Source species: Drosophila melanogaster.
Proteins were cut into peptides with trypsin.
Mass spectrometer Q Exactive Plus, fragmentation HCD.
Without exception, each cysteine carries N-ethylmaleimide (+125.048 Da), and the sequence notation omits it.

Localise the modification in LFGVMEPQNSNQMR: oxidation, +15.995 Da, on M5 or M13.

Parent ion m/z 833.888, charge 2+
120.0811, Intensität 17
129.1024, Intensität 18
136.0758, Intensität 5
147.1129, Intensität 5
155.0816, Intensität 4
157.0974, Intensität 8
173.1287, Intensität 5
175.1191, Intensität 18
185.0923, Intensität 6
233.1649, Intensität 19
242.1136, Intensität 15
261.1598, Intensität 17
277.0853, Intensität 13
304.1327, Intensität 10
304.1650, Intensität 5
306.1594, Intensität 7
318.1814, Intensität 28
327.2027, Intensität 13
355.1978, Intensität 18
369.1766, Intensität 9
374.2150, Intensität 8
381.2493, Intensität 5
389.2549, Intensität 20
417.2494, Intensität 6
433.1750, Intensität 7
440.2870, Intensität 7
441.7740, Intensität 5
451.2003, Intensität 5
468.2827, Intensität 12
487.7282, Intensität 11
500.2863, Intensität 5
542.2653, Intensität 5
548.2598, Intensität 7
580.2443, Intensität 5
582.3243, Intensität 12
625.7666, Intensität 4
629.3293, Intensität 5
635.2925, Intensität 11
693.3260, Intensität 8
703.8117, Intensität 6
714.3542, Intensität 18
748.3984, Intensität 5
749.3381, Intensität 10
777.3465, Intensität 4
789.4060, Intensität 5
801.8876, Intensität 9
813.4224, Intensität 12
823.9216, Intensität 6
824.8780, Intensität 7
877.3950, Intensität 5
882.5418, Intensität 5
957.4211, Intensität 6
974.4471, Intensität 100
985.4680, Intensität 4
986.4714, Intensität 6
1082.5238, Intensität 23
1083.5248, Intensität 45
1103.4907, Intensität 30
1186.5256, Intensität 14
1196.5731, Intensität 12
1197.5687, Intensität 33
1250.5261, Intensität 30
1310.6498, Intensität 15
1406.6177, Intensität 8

It is on M5, making the peptide LFGVM[Oxidation]EPQNSNQMR. There is a fit between y5 at 635.2925, y8 at 974.4471 and y9 at 1103.4907 and M5, and none between y5 at 635.2925, y8 at 974.4471 and y9 at 1103.4907 and M13.

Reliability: 0.99
Ion assignments:
- y1, 175.12
- y2, 306.16
- y4, 548.26
- y5, 635.29
- y6, 749.34
- y7, 877.40
- y8, 974.45
- y8++, 487.73
- y9, 1103.49
- y10, 1250.53
- y10++, 625.77
- y12, 1406.62
- y12++, 703.81
- y13++, 777.35
- b2, 261.16
- b3, 318.18
- b4, 417.25
- b6, 693.33
- y8-NH3, 957.42
- y10-CH4SO, 1186.53
- b5-CH4SO, 500.29
- b6-CH4SO, 629.33
- a2, 233.16
- a4, 389.25
- precursor-CH4SO++, 801.89
- precursor-H2O++, 824.88
- GV-CO internal, 129.10
- GV internal, 157.10
- M[Oxidation]E internal, 277.09
- GVM[Oxidation] internal, 304.13
- FGV internal, 304.17
- GVM[Oxidation]E internal, 433.18
- FGVM[Oxidation] internal, 451.20
- F immonium, 120.08
Likely interfering peptide: SPGLINPGDVPQDAQR, charge 2, m/z 832.42; its peaks: b2 185.09, b3 242.11, b4 355.20, y3 374.22, b5 468.28, b6 582.32, y6 714.35, y7 813.42, y9 985.47, y10 1082.52, y11 1196.57